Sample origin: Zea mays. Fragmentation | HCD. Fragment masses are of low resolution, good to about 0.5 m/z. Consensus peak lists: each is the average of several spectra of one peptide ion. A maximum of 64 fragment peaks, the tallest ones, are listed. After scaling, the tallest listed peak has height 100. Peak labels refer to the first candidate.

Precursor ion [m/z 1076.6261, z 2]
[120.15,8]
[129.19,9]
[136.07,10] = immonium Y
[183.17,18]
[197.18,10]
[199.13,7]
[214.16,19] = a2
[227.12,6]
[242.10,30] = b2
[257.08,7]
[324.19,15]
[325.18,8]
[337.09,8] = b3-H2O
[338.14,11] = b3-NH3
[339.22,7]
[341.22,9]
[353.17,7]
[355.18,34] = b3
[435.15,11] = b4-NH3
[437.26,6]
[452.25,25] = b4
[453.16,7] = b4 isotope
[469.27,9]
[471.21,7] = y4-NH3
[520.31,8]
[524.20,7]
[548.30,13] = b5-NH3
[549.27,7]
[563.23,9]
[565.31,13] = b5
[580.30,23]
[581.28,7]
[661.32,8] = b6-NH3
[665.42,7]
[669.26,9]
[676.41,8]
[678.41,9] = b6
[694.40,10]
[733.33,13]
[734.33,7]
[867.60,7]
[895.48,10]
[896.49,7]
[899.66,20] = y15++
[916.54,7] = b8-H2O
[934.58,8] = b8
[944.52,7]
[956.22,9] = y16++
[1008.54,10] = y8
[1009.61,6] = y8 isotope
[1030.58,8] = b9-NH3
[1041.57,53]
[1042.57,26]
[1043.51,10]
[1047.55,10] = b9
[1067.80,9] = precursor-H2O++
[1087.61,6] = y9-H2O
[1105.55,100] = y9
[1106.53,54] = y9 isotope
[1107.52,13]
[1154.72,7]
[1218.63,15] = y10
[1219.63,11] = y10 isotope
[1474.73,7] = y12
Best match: QLLPLLQQLPPLYM[Oxidation]DLIK - 0.90
Calculated mass: 2151.2377 Da; Residues whose order the peaks leave open: Q1-L2, P11-K18